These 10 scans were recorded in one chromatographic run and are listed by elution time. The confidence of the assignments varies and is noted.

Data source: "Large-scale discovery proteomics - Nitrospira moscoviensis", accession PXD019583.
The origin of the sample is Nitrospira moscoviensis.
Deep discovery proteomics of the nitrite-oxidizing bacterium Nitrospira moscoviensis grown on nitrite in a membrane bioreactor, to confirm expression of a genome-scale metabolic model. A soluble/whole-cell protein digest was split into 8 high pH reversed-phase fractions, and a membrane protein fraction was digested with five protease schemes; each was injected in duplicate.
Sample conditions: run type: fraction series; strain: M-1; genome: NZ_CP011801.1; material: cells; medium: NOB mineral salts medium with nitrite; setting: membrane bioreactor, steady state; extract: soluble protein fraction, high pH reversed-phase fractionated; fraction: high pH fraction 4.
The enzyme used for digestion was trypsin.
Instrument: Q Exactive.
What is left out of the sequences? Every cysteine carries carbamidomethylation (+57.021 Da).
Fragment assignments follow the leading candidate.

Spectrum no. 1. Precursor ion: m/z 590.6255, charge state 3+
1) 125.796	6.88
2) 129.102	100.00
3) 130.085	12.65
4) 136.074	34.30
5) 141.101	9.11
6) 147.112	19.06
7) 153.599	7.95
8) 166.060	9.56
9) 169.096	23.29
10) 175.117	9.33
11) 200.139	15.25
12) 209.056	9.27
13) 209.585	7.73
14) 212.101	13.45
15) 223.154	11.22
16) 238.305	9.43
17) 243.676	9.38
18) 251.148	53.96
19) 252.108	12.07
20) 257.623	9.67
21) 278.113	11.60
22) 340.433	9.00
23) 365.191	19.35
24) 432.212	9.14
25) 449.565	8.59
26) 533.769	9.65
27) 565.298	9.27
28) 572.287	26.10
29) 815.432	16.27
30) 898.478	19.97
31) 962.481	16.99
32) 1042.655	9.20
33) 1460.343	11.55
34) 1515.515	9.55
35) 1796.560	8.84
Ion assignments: y(1)-H2O 129.102, immonium Y 136.074, y(8)-CH4SO 898.478, y(3) 365.191, y(1) 147.112, y(8) 962.481, b(2) 200.139, y(1)-NH3 130.085, y(5) 565.298
Candidate peptides:
* AKYNPAYPYHVTM(+15.99)AK | fairly confident
Calculated monoisotopic mass: 1768.8607 Da; Intensity explained: 43%; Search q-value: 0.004; Order taken from the database: A1-K2, Y3-Y7, P8-H10, V11-T12, M13-A14

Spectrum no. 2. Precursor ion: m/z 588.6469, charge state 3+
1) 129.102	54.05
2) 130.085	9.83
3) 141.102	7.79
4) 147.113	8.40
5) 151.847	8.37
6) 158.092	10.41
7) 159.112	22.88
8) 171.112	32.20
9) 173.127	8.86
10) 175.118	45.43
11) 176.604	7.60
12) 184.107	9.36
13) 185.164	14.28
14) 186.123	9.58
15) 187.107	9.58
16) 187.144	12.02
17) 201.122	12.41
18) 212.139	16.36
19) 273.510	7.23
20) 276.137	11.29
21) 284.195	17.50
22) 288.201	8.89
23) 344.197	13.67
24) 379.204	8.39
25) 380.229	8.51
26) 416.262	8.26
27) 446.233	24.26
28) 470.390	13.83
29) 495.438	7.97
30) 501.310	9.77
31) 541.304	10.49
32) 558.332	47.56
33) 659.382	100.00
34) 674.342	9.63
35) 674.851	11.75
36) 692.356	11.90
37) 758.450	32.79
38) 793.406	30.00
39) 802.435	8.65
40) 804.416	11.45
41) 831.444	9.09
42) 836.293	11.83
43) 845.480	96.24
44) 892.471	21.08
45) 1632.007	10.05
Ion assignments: y(6) 659.382, y(8) 845.480, y(5) 558.332, y(1) 175.118, y(7) 758.450, int. SV-CO 159.112, b(2)-CH4SO 212.139, int. IS 201.122, b(2) 276.137, y(5)-NH3 541.304, y(1)-NH3 158.092, y(4) 501.310, int. GK 186.123, int. SV 187.107, y(2) 288.201, int. IS-CO 173.127
Candidate peptides:
* M(+15.99)KEGKDTISVTGNVLR | confident
Calculated monoisotopic mass: 1762.9247 Da; Intensity explained: 53%; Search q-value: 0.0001; Order taken from the database: M1-K2, E3-I8, N13-V14

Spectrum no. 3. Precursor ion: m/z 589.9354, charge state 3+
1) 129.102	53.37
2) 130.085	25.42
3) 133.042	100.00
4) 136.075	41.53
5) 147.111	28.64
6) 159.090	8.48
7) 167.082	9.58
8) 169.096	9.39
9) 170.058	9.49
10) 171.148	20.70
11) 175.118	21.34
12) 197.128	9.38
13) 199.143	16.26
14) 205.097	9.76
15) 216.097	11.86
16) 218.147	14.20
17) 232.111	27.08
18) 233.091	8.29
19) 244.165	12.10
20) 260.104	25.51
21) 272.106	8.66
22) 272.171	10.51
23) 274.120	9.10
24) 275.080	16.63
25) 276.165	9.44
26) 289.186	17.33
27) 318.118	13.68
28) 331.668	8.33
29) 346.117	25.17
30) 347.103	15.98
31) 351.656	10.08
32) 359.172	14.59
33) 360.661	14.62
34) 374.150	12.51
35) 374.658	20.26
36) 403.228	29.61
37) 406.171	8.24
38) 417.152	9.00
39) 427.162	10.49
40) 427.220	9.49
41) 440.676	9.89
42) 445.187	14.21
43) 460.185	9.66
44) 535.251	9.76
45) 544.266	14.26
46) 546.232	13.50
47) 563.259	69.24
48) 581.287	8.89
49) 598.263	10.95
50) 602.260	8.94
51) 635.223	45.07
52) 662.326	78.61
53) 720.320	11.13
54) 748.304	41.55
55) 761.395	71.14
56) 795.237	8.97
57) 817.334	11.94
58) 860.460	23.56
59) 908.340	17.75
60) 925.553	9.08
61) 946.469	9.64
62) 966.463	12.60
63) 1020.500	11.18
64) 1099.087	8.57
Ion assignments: a(1) 133.042, y(6) 662.326, y(7) 761.395, y(5) 563.259, y(1)-H2O 129.102, b(5) 635.223, b(6) 748.304, y(4) 403.228, y(1) 147.111, int. CV-CO 232.111, int. CV 260.104, y(1)-NH3 130.085, int. CNA 346.117, y(8) 860.460, int. VV-CO 171.148, b(6)^2 374.658, b(7) 908.340, y(3) 289.186, int. CN 275.080, int. VV 199.143, int. GCE 347.103, int. CVV 359.172, int. VCNA 445.187, y(2) 218.147, b(5)^2 318.118, y(5)-NH3 546.232, int. VCN 374.150, y(9) 1020.500, int. GCEL 460.185, int. LC 274.120, int. CNAA 417.152, b(2)-NH3 272.106, y(6)^2 331.668
Candidate peptides:
* CKGCELCVVVCNAAK | confident
Calculated monoisotopic mass: 1766.7936 Da; Intensity explained: 72%; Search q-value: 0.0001; Order taken from the database: C1-E5

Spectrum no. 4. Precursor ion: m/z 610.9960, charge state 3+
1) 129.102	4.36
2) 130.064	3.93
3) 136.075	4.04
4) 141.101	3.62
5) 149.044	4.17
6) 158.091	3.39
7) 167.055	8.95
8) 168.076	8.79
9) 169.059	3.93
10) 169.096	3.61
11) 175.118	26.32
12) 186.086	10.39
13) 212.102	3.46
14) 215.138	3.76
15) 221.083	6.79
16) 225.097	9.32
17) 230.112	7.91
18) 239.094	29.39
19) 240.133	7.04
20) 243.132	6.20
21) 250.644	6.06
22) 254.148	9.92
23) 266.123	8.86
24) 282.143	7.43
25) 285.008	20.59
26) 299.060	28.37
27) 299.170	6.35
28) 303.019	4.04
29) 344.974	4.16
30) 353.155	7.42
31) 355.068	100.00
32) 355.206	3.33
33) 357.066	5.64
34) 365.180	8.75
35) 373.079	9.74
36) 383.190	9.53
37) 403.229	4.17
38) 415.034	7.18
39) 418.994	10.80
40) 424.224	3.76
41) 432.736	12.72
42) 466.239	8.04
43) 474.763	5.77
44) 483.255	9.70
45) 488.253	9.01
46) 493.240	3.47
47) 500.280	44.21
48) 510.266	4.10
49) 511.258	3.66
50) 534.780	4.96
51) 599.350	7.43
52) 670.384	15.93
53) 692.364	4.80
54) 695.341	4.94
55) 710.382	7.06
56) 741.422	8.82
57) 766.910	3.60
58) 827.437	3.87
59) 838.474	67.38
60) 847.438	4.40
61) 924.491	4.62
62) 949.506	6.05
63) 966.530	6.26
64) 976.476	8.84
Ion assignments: y(8) 838.474, y(4) 500.280, y(1) 175.118, y(6) 670.384, b(2) 186.086, y(4)-NH3 483.255, b(4)-NH3 383.190, int. SH 225.097, b(9)-H2O^2 488.253, int. HQ 266.123, b(9)-NH3 976.476, y(7) 741.422, b(2)-H2O 168.076, int. QLSH 466.239, int. TQ 230.112, b(3)-NH3 282.143, y(5) 599.350, int. SHQ 353.155, b(7)-H2O 710.382, int. PAA 240.133, b(3) 299.170, y(9) 966.530, y(4)^2 250.644, y(9)-NH3 949.506, y(9)-H2O^2 474.763, b(8)-H2O 847.438, y(3) 403.229, b(5)-H2O 510.266, b(2)-NH3 169.059, int. IT 215.138, b(8)-H2O^2 424.224, int. PA-CO 141.101, int. PA 169.096, y(14)^2 766.910, int. TQ-H2O 212.102, a(2) 158.091
Candidate peptides:
* QGITQLSHQPAAVPLDR | confident
Calculated monoisotopic mass: 1829.9748 Da; Intensity explained: 53%; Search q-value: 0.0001; Order taken from the database: Q1-G2, T4-H8, L15-D16

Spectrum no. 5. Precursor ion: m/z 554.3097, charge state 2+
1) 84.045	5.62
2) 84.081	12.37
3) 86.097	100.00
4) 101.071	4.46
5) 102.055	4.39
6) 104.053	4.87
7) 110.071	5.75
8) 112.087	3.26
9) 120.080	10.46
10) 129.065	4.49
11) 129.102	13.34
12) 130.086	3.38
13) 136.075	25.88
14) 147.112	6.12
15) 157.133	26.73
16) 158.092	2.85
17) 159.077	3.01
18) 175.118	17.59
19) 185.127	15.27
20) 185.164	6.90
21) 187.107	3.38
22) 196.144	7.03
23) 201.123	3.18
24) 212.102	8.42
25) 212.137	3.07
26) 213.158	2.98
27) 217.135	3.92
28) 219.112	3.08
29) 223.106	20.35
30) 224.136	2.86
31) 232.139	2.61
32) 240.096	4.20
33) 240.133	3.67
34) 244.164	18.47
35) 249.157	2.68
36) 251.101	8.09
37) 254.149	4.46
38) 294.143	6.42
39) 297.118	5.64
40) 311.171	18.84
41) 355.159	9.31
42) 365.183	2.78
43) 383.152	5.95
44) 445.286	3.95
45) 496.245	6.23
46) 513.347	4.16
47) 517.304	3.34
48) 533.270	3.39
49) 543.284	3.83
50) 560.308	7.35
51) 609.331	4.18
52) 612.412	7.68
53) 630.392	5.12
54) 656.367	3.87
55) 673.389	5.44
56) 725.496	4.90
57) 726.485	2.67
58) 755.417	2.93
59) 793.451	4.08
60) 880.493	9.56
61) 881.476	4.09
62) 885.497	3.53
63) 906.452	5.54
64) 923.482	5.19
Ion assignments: immonium L/I 86.097, y(1) 175.118, immonium K-NH3 84.081, immonium F 120.080, y(6) 630.392, immonium R-NH3 112.087, y(1)-NH3 158.092
Candidate peptides:
* KFSDSAALIR | tentative

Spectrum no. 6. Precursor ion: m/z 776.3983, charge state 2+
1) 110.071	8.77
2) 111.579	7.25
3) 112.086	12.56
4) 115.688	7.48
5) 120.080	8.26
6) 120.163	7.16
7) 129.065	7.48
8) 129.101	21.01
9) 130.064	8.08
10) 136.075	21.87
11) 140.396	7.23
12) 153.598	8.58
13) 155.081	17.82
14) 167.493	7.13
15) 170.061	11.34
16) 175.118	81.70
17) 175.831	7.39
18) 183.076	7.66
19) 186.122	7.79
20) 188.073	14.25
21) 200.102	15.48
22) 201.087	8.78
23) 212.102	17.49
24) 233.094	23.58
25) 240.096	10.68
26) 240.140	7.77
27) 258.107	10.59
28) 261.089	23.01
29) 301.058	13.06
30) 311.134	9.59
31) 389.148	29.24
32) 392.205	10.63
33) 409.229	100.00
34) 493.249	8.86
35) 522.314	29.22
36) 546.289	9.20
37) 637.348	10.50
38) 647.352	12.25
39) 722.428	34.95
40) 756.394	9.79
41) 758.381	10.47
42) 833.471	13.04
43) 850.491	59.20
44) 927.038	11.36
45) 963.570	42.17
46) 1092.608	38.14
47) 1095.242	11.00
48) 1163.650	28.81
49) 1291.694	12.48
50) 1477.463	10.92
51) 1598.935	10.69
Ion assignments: y(3) 409.229, y(1) 175.118, y(7) 850.491, y(8) 963.570, y(9) 1092.608, y(6) 722.428, b(3) 389.148, y(4) 522.314, y(10) 1163.650, a(2) 233.094, b(2) 261.089, int. QA 200.102, y(7)-NH3 833.471, immonium R-NH3 112.086, y(11) 1291.694, int. EQ-H2O 240.096, y(3)-NH3 392.205, int. EQ 258.107, y(11)-H2O^2 637.348, int. AE 201.087, immonium H 110.071, int. AE-H2O 183.076
Candidate peptides:
* MEQAEIQSLLPHR | confident
Calculated monoisotopic mass: 1550.7875 Da; Intensity explained: 66%; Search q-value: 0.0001; Order taken from the database: M1-E2, S8-L9, P11-H12

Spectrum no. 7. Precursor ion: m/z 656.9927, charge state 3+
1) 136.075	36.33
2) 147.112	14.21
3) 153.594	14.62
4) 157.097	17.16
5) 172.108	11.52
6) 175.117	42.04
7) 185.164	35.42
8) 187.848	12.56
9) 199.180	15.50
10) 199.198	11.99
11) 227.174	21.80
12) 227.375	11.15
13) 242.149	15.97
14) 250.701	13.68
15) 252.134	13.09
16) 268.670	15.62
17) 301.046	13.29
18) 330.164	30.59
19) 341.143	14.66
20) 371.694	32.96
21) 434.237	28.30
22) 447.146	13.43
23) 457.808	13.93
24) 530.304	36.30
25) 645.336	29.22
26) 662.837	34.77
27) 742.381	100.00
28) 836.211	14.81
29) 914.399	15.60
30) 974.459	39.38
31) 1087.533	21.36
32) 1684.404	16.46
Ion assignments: y(6) 742.381, y(1) 175.117, y(8) 974.459, y(4) 530.304, y(12)^2 662.837, y(6)^2 371.694, b(3) 330.164, y(5) 645.336, int. GV 157.097, int. QL 242.149, int. PDQ 341.143, int. PPG 252.134
Candidate peptides:
* TDLVSEPPGVTMPDQLNR | fairly confident
Calculated monoisotopic mass: 1967.9622 Da; Intensity explained: 54%; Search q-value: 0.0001; Order taken from the database: T1-L3, V4-E6, P7-V10, T11-M12, Q15-N17

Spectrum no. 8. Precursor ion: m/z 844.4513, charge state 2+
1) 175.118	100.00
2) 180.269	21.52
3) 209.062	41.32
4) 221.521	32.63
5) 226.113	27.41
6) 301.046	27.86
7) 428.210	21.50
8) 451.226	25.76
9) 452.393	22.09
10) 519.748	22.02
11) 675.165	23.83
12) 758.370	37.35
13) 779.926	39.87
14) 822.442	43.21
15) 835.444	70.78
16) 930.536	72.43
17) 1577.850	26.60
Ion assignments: y(1) 175.118, y(8) 930.536, prec-H2O^2 835.444, y(13)^2 779.926, y(3) 451.226, b(7)^2 428.210
Candidate peptides:
* ERTELEPVAVLFER | fairly confident
Calculated monoisotopic mass: 1686.8941 Da; Intensity explained: 50%; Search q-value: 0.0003; Order taken from the database: R2-E6, V8-L11, F12-E13

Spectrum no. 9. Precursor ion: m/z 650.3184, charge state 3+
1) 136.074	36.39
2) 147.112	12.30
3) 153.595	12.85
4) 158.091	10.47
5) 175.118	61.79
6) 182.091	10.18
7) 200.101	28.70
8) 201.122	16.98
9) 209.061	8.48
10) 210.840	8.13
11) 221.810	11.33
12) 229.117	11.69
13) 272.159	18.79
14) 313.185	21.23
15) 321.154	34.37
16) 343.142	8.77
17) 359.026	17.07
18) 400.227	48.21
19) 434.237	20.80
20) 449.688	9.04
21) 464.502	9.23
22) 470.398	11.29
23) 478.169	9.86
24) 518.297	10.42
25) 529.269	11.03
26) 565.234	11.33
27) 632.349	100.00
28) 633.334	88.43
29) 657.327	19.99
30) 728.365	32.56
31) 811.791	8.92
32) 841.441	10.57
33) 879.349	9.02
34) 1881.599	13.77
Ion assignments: y(1) 175.118, y(4) 400.227, y(7) 728.365, int. LAQ 313.185, y(6) 657.327, b(3) 272.159, y(5) 529.269, y(8) 841.441, y(1)-NH3 158.091
Candidate peptides:
* SALITACDEFLAQEPAGR | fairly confident
Calculated monoisotopic mass: 1947.9360 Da; Intensity explained: 31%; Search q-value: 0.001; Order taken from the database: S1-L3, I4-F10, P15-G17

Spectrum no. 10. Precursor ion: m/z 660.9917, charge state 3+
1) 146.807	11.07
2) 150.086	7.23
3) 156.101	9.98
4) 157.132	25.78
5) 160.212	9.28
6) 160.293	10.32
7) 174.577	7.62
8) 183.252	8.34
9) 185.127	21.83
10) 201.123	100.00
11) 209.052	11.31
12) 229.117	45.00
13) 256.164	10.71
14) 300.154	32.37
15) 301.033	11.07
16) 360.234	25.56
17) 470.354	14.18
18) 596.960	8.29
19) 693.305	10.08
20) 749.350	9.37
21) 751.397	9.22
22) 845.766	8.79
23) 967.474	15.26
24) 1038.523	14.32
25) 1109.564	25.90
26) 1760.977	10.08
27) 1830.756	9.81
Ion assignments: a(2) 201.123, b(2) 229.117, b(3) 300.154, y(10) 1109.564, int. IA-CO 157.132, y(3) 360.234, int. IA 185.127, y(8) 967.474, y(9) 1038.523, int. ALA 256.164, y(13)^2 749.350, y(6) 751.397
Candidate peptides:
* DIALALDCAASELYDKGR | fairly confident
Calculated monoisotopic mass: 1979.9622 Da; Intensity explained: 69%; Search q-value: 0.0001; Order taken from the database: D1-I2, L4-A5, L6-C8, S11-E12, L13-D15, K16-R18